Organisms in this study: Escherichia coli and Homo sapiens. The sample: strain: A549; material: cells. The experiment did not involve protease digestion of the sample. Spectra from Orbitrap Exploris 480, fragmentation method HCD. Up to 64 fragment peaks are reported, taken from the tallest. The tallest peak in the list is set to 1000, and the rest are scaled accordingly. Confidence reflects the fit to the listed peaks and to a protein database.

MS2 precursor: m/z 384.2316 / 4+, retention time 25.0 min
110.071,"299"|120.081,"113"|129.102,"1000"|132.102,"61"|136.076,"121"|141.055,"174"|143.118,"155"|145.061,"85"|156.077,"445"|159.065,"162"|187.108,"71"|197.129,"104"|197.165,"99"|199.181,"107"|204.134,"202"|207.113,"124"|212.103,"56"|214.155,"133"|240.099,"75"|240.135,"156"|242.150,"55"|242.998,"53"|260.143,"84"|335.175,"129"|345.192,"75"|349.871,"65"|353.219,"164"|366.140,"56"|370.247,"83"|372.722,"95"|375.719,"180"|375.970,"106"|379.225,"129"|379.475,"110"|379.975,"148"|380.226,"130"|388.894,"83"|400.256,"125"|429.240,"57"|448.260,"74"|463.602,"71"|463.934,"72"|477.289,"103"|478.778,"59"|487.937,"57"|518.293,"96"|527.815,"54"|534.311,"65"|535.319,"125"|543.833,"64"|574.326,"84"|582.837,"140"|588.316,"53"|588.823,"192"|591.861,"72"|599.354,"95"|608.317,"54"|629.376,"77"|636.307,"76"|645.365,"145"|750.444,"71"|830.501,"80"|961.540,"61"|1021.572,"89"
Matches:
- KQLPNHRVLIMKG, 0.99
Mods: none; Chemical formula: C68H120N22O16S; Monoisotopic mass: 1532.8973 Da; Error: -0.0 ppm; Bond coverage: 6 of 12
Fragment annotation: imm(H) = 110.071; y2 = 204.134; b3-17 = 353.219; parent-17^4 = 379.975; y10^2 = 582.837; parent-17^4 13C = 380.226; y3 = 335.175; b9-17^2 = 535.319; b2-18^2 = 120.081; y8^2 = 477.289; y10-17^2 = 574.326; b3 = 370.247; y10^3 = 388.894; y4 = 448.260; b10-17^2 = 591.861; y2-17 = 187.108; y9^2 = 534.311; b9^2 = 543.833; b8-17^2 = 478.778; b7-17^2 = 429.240